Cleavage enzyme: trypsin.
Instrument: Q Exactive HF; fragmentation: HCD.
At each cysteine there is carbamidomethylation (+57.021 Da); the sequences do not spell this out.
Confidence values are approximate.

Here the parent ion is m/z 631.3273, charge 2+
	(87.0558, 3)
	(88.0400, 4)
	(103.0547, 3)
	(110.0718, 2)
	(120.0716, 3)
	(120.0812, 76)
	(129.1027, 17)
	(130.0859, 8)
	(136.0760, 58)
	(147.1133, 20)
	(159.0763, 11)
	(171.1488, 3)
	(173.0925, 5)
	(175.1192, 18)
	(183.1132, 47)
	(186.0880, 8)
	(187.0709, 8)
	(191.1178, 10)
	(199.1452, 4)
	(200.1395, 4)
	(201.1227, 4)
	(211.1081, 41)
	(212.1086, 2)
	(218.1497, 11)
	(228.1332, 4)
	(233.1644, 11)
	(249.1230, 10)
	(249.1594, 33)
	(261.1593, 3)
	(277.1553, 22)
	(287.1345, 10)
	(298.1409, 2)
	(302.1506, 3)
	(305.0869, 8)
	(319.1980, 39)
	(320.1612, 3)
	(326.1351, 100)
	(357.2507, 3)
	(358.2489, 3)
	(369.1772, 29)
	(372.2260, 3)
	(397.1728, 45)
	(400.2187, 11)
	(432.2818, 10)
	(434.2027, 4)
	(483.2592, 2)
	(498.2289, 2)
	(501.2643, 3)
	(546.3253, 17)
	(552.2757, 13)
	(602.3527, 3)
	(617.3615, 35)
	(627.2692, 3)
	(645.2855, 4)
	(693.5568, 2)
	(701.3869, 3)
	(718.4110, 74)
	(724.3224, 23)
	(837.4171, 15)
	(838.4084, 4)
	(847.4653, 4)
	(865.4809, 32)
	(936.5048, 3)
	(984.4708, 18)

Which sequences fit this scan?
(-17.03)-QVDAFTANITAK
Confidence in the match: confident, 99%
Close rivals: nothing close

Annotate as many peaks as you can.
147.1133 y1+, 218.1497 y2+, 319.1980 y3+, 432.2818 y4+, 546.3253 y5+, 617.3615 y6+, 718.4110 y7+, 865.4809 y8+, 211.1081 b2+, 326.1351 b3+, 397.1728 b4+, 645.2855 b6+, 129.1027 y1-H2O+, 130.0859 y1-NH3+, 200.1395 y2-H2O+, 201.1227 y2-NH3+, 701.3869 y7-NH3+, 847.4653 y8-H2O+, 183.1132 a2+, 298.1409 a3+, 369.1772 a4+, 159.0763 int DA-CO, 173.0925 int TA, 186.0880 int AN, 187.0709 int DA, 228.1332 int NI, 249.1230 int FT, 287.1345 int TAN, 302.1506 int AFT-H2O, 320.1612 int AFT, 400.2187 int TANI, 434.2027 int FTAN, 87.0558 imm(N), 88.0400 imm(D), 120.0812 imm(F)

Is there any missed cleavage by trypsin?
No missed cleavages.

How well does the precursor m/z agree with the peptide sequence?
The m/z should be 631.3248 in theory, so the error is +4.0 ppm.

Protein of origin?
Eukaryotic translation initiation factor 3 subunit H (SMACR_03033, A0A8S8ZNR9), residues 336 to 347.